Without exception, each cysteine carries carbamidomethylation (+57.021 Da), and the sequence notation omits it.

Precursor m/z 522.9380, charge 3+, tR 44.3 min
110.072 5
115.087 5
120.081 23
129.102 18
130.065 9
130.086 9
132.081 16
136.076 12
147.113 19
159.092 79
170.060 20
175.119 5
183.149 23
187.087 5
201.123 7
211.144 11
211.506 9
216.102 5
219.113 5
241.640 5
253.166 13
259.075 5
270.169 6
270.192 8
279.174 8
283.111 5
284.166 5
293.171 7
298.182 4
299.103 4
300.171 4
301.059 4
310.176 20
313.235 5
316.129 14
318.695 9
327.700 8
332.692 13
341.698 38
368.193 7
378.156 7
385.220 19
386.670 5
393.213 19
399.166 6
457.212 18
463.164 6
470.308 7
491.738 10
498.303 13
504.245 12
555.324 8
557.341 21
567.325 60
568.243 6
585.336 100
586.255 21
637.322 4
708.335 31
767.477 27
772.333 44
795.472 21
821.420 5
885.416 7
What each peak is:
ion	m/z
b5	585.336
imm(W)	159.092
b5-H2O	567.325
y5	772.333
b6++	341.698
y5-CH4SO	708.335
a7	767.477
int PL-CO	183.149
y4	586.255
b7	795.472
a5	557.341
y2	310.176
y3-CH4SO	393.213
b3	385.220
y1	147.113
y3	457.212
y1-H2O	129.102
int WE	316.129
b4	498.303
b6-H2O++	332.692
b2-NH3	253.166
imm(Y)	136.076
int PL	211.144
y7++	491.738
y1-NH3	130.086
b2	270.192
y5-NH3++	378.156
b3-NH3	368.193
b5++	293.171
int LS	201.123
y6	885.416
a4	470.308
int WEM[+15.9949]	463.164
y4-H2O	568.243
b5-H2O++	284.166
y6-CH4SO	821.420
y5++	386.670
int LW	300.171
Rank 1: LRDLSPLWEM[+15.9949]YK
Probability: 99%
Calculated mass: 1565.7912 Da
Error: +0.6 ppm
Explained intensity: 79%
Bond coverage: 10 of 11
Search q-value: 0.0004
Protein: Cysteine desulfurase IscS (iscS, P0A6B9)
Protein positions: 380-391
Organism: Escherichia coli

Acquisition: Derived from Escherichia coli. Sample conditions: strain: K-12 BW25113; material: cell lysate (soluble high molecular weight proteome); treatment: crosslinked with disuccinimidyl suberate; extract: SEC fractions pooled, SCX and hSAX fractionation; fraction: SCX 18, hSAX 10. Digestion of the proteins employed trypsin. MS/MS acquired on Q Exactive.